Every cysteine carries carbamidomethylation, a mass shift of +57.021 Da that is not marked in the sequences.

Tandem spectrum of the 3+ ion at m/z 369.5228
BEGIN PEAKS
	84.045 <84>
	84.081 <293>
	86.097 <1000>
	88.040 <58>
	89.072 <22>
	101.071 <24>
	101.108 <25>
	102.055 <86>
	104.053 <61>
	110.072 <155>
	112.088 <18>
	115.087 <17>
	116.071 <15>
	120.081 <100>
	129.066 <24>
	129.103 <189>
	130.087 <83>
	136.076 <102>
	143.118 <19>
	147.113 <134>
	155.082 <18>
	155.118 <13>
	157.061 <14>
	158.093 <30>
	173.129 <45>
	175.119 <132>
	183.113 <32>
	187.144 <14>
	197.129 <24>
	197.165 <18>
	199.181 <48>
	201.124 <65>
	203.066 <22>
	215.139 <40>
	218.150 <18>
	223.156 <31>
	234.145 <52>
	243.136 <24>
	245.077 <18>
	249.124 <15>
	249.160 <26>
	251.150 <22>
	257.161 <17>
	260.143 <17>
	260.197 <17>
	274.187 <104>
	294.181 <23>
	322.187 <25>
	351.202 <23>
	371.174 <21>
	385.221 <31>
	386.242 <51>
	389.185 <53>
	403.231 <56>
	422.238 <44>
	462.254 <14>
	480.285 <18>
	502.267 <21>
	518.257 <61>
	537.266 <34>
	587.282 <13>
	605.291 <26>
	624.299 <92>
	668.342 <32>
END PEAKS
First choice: KMVTEDEVR
How sure: 0.90
Mods: none; Chemical formula: C45H79N13O17S; Precursor mass error: +2.5 ppm; Protein match: Large ribosomal subunit protein mL39 (Mrpl39, Q9JKF7); Position in protein: 319-327; Precursor neutral mass: 1105.547 Da
Peak labels: 84.045 is immonium E-H2O, 84.081 is immonium K-NH3, 88.040 is immonium D, 101.108 is a1, 102.055 is immonium E, 104.053 is immonium M, 112.088 is immonium R-NH3, 158.093 is y1-NH3, 175.119 is y1, 257.161 is y2-NH3, 260.143 is b2, 274.187 is y2, 385.221 is y3-H2O, 403.231 is y3, 518.257 is y4

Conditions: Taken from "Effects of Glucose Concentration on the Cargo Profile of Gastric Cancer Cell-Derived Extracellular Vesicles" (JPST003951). The sample analysed here came from Mus musculus. Sample conditions: strain: GAN-KP gastric cancer cells; material: extracellular vesicles from conditioned medium. The proteins were cleaved with trypsin. Spectra from Q Exactive.